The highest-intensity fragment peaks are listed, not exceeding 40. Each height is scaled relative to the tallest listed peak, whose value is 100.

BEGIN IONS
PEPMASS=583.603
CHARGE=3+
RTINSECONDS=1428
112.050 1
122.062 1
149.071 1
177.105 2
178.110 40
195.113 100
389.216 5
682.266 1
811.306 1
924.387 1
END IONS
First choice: DDNGKPVVLEC[+305.0682]VR, probability 0.40; or something else, probability 0.60
Precursor neutral mass: 1747.787 Da
Peak annotations: y3 682.27, y4 811.31, y5 924.39

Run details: Sample from Arabidopsis thaliana. Protease for the digest: trypsin. The spectra were recorded on TripleTOF 5600.